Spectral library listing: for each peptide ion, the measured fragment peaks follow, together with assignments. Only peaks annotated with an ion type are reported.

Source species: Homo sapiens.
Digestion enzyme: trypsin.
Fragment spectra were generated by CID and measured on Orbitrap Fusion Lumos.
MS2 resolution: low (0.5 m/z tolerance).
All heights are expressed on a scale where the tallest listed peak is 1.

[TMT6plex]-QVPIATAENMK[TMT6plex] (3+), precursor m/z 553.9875
376.28 (0.64) [y1]
377.32 (0.18) [y1 isotope]
411.29 (0.15) [y5++ or b6-H2O++]
446.82 (0.61) [b7-H2O++]
461.92 (0.08) [y6++]
507.21 (0.20) [y2]
520.30 (0.32) [b8++]
544.97 (1.00) [y8-H2O++]
548.18 (0.34) [precursor-H2O+++]
577.38 (0.18) [b9++]
621.34 (0.19) [y3]
642.88 (0.78) [b10++]
667.53 (0.22) [b4]
738.52 (0.20) [b5]
750.56 (0.17) [y4]
821.58 (0.14) [y5 or b6-H2O]
839.64 (0.15) [b6]
Confidence: very high

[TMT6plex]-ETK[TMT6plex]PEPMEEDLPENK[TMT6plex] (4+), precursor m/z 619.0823
358.83 (0.46) [y4++]
376.19 (0.03) [y1]
409.42 (0.08) [b3++]
490.37 (0.12) [y2]
522.32 (0.07) [b5++]
636.43 (0.04) [b7++]
716.41 (0.23) [y4]
717.39 (0.10) [y4 isotope]
823.12 (0.35) [b10++]
879.59 (1.00) [b11++]
Confidence: very high

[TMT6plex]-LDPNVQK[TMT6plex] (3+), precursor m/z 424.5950
252.72 (0.15) [y2++]
302.25 (0.26) [y3++]
335.26 (0.08) [b4++]
376.28 (0.55) [y1]
377.24 (0.05) [y1 isotope]
384.82 (1.00) [b5++]
407.89 (0.26) [y5++]
418.92 (0.28) [precursor-H2O+++]
448.92 (0.09) [b6++]
458.27 (0.29) [b2]
459.25 (0.03) [b2 isotope]
487.31 (0.05) [y2-NH3]
504.35 (0.64) [y2]
505.30 (0.08) [y2 isotope]
603.39 (0.03) [y3]
669.40 (0.50) [b4]
670.39 (0.09) [b4 isotope]
768.43 (0.10) [b5]
769.44 (0.02) [b5 isotope]
Confidence: very high

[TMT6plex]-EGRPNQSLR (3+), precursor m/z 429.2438
175.15 (0.18) [y1]
286.73 (0.27) [b3++]
358.17 (0.08) [y6++ or y3-NH3]
359.18 (0.23) [b1]
375.29 (0.10) [y3]
398.15 (0.09) [b2-H2O]
423.42 (0.36) [precursor-H2O+++]
456.39 (0.13) [b6++]
464.34 (0.52) [y8++]
490.88 (0.09) [b7-H2O++]
499.80 (0.51) [b7++]
503.35 (0.08) [y4]
555.38 (0.29) [b3-NH3]
556.42 (1.00) [b8++]
617.28 (0.05) [y5]
696.39 (0.10) [y6-H2O]
714.43 (0.20) [y6]
715.39 (0.07) [y6 isotope]
Confidence: very high

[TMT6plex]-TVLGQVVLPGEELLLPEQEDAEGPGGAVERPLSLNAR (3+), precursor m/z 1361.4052
430.39 (0.07) [b2]
543.32 (0.13) [b3 or y5-NH3]
600.41 (0.06) [b4]
728.43 (0.27) [b5]
729.40 (0.15) [b5 isotope]
747.66 (0.53) [y15++]
752.45 (0.08) [y7-H2O]
770.41 (0.13) [y7]
771.37 (0.07) [y7 isotope]
799.54 (0.11) [a6]
827.52 (0.39) [b6]
828.52 (0.20) [b6 isotope]
847.71 (1.00) [y17++]
905.17 (0.07) [y18++]
926.60 (0.58) [y8 or b7]
1011.66 (0.04) [a8]
1039.67 (0.69) [b8]
1040.66 (0.39) [b8 isotope]
1146.82 (0.29) [y22++]
1322.80 (0.05) [b11]
1476.80 (0.05) [y15-NH3]
1493.87 (0.08) [y15]
1494.73 (0.10) [y15 isotope]
1579.11 (0.19) [y30++ or b29++]
1676.86 (0.05) [y17-NH3]
1678.16 (0.23) [y32++ or b14]
1693.93 (0.13) [y17]
1694.92 (0.16) [y17 isotope]
1791.08 (0.09) [b15]
1827.30 (0.17) [y35++]
Confidence: very high

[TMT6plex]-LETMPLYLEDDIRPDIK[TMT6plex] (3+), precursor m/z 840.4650
343.24 (0.04) [b1]
376.25 (0.15) [y1]
429.33 (0.06) [y5++]
472.23 (0.12) [b2]
485.85 (0.83) [y6++]
489.34 (0.48) [y2]
490.51 (0.08) [y2 isotope]
543.30 (0.22) [y7++]
555.27 (0.04) [b3-H2O]
600.98 (0.12) [y8++]
686.31 (0.05) [b4-H2O]
701.48 (0.34) [y4]
704.36 (0.34) [b4]
705.27 (0.06) [b4 isotope]
908.62 (0.38) [y13++]
909.97 (0.15) [b13++]
914.52 (0.11) [b6]
915.54 (0.04) [b6 isotope]
1016.18 (1.00) [b15++]
1024.69 (0.29) [y15++]
1072.57 (0.18) [b16++]
1077.55 (0.12) [b7]
1085.64 (0.03) [y7]
1089.20 (0.17) [y16++]
1172.61 (0.04) [b8-H2O]
1190.57 (0.10) [b8]
1434.68 (0.19) [b10]
1435.55 (0.04) [b10 isotope]
1549.75 (0.49) [b11]
1550.76 (0.15) [b11 isotope]
1662.80 (0.04) [b12]
Confidence: very high